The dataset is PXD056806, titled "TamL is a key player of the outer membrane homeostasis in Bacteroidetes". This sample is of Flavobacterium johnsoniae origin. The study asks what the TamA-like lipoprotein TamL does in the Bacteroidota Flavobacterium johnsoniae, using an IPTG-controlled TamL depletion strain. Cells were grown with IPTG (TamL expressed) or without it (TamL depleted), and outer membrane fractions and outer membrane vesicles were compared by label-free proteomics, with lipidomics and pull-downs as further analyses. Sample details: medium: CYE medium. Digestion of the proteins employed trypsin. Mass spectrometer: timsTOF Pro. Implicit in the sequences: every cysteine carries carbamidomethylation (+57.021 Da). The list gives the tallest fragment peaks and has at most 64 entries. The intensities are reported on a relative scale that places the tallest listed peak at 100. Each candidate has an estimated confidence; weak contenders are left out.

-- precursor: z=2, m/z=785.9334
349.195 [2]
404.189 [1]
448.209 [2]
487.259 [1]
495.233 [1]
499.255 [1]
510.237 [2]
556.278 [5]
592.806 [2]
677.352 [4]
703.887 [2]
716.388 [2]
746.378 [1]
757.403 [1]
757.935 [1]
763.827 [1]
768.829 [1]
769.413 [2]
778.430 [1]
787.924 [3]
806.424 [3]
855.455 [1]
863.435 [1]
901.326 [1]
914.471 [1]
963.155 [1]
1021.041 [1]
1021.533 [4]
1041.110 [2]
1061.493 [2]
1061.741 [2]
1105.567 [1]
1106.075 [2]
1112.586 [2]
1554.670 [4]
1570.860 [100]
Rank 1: GRDVQSIVQELQAK, 90%
PTMs: none
Molecular formula: C66H115N21O23
Calculated monoisotopic mass: 1569.8475 Da
Precursor error: +3.0 ppm
Bonds covered: 4 of 13
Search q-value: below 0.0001
Protein match: Cobalt-zinc-cadmium resistance protein CzcA (SAMN05444388_1253, A0A1M6Y2J2)
Protein positions: 836-849
Measured neutral mass: 1569.852 Da
Assignments:
349.195 [2] none
404.189 [1] none
448.209 [2] none
487.259 [1] none
495.233 [1] none
499.255 [1] none
510.237 [2] none
556.278 [5] b5+
592.806 [2] none
677.352 [4] b12++
703.887 [2] none
716.388 [2] y6+
746.378 [1] none
757.403 [1] y13++
757.935 [1] none
763.827 [1] none
768.829 [1] none
769.413 [2] none
778.430 [1] none
787.924 [3] none
806.424 [3] none
855.455 [1] b8+
863.435 [1] none
901.326 [1] none
914.471 [1] none
963.155 [1] none
1021.041 [1] none
1021.533 [4] none
1041.110 [2] none
1061.493 [2] none
1061.741 [2] none
1105.567 [1] none
1106.075 [2] none
1112.586 [2] none
1554.670 [4] none
1570.860 [100] none